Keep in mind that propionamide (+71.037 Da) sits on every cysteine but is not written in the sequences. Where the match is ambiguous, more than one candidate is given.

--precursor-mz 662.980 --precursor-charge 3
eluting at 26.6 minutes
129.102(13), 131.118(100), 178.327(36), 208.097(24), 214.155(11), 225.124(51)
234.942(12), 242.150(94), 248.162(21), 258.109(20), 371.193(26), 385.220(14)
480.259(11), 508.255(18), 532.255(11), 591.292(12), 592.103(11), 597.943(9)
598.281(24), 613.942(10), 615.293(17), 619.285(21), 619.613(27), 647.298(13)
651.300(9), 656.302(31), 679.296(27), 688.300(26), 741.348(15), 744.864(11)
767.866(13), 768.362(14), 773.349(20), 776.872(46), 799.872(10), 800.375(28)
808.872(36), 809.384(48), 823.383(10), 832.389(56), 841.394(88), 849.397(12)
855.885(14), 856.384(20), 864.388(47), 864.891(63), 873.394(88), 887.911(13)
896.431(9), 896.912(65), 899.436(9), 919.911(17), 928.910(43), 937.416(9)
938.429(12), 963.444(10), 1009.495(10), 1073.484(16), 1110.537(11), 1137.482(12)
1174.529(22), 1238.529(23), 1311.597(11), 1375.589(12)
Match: LQEAGIHTCNGLM[Oxidation]M[Oxidation]HTK
Estimated probability: 99%
Modified residues: oxidation on M13 and oxidation on M14 | Formula: C81H135N25O27S3 | Calculated mass: 1985.9121 Da | Matched intensity: 59% | Bond coverage: 14 of 16 | Precursor neutral mass: 1985.918 Da | Order not fixed by the main ion series: G5-I6, T16-K17
Fragment annotation: [(129.102, "y1-H2O"), (214.155, "a2"), (225.124, "b2-NH3"), (242.150, "b2"), (248.162, "y2"), (258.109, "internal QE"), (371.193, "b3"), (385.220, "y3"), (532.255, "y4"), (598.281, "b11(2+)"), (615.293, "y5-CH4SO"), (656.302, "y11-CH4SO(2+)"), (679.296, "y5"), (688.300, "y11(2+)"), (773.349, "y13(2+)"), (776.872, "y14-CH4SO(2+)"), (799.872, "y14-H2O(2+)"), (808.872, "y14(2+)"), (841.394, "y15-CH4SO(2+)"), (849.397, "y7"), (864.388, "y15-H2O(2+)"), (864.891, "y15-H2O(2+) 13C"), (873.394, "y15(2+)"), (899.436, "y8-CH4SO"), (928.910, "y16-NH3(2+)"), (937.416, "y16(2+)"), (963.444, "y8"), (1073.484, "y9-CH4SO"), (1137.482, "y9"), (1174.529, "y10-CH4SO"), (1238.529, "y10"), (1311.597, "y11-CH4SO"), (1375.589, "y11")]

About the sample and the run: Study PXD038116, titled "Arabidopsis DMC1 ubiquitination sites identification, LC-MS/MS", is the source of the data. Experimental condition: organism: Arabidopsis thaliana; material: recombinant DMC1 protein purified from Escherichia coli; treatment: in vitro ubiquitination assay. The enzyme used for digestion was trypsin. Instrument for these spectra: Orbitrap Fusion Lumos.